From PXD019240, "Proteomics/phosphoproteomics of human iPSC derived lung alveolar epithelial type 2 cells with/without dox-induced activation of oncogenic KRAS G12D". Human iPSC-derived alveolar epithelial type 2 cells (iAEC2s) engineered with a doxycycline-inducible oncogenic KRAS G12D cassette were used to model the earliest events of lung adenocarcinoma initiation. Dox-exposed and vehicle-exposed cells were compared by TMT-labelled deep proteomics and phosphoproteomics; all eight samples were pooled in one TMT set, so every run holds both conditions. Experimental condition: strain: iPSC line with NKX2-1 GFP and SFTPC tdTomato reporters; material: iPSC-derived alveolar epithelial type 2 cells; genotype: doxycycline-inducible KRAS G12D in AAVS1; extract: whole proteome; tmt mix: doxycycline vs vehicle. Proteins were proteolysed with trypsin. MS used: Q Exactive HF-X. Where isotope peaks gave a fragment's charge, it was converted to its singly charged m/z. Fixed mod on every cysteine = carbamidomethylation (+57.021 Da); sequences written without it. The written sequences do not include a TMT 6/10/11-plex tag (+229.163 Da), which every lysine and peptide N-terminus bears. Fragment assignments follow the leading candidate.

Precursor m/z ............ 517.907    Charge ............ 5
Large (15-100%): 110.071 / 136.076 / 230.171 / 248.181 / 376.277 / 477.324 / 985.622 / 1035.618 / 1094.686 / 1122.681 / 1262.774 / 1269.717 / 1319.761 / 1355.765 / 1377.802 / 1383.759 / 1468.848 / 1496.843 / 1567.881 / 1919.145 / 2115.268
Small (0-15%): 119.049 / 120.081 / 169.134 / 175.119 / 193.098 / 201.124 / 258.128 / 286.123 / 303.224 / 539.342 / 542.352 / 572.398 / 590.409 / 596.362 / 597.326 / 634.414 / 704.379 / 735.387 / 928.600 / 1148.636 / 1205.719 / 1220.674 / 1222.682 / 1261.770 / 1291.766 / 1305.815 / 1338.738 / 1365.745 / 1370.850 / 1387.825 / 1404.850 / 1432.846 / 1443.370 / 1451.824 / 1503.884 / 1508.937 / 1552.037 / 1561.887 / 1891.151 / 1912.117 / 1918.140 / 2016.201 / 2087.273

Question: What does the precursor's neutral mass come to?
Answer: (m/z − 1.00728) × 5 = 2584.499 Da.

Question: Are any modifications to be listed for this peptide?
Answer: Yes, modified as follows: oxidation on M8.

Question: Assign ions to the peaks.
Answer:
376.277: y(1)+
477.324: y(2)+
590.409: y(3)+
928.600: b(5)+
985.622: b(6)+
1122.681: b(7)+
1269.717: b(8)+
1383.759: b(9)+
1496.843: b(10)+
1567.881: b(11)+
572.398: y(3)-H2O+
1205.719: b(8)-CH4SO+
1319.761: b(9)-CH4SO+
1365.745: b(9)-H2O+
1432.846: b(10)-CH4SO+
1503.884: b(11)-CH4SO+
1094.686: a(7)+
1355.765: a(9)+
1468.848: a(10)+
110.071: imm(H)
230.171: intact tag

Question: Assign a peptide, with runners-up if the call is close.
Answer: KNGGLGHM(ox)NIALLSDLTK
Posterior probability: 0.99
Lower-ranked matches: none close

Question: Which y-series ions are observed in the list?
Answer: y1, y2 and y3.

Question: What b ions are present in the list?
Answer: b5, b6, b7, b8, b9, b10 and b11.

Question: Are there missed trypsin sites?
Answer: missed=1; after K1.